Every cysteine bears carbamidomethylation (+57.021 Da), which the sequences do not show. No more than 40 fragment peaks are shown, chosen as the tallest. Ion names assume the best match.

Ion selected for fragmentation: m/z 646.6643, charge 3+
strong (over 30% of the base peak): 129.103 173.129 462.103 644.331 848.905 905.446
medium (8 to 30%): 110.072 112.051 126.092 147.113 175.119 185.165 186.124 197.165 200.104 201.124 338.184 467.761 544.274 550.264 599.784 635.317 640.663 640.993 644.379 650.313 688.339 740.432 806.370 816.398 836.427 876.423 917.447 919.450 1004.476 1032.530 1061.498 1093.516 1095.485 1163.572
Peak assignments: y1 +R = 175.12, y6 = 688.34, y8 +GA = 816.40, y9 +T = 917.45, y10 +S = 1004.48, y11 +G = 1061.50, y12²⁺ +H = 599.78, y18²⁺ = 848.91, y19²⁺ +I = 905.45, b8 = 740.43, b10²⁺ +HG = 467.76, parent-H2O³⁺ = 640.66, parent-NH3³⁺ = 640.99, Imm-H = 110.07
Candidates: {"KIGADAIAHGSTGAGNDQVR": "highly likely, 90%"}
Chemical formula: C79H132N28O29 | Error: -0.2 ppm | Bonds covered: 9 of 19

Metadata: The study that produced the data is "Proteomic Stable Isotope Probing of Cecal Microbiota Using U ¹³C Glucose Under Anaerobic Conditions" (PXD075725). The sample: organism: mouse cecal microbiota; treatment: 100% U-13C glucose labelling; medium: deoxygenated M9 medium with 0.3 g/L sodium thioglycolate; setting: anaerobic incubation. The proteins had been digested by trypsin. Instrument: Orbitrap Fusion Lumos; fragmentation: HCD.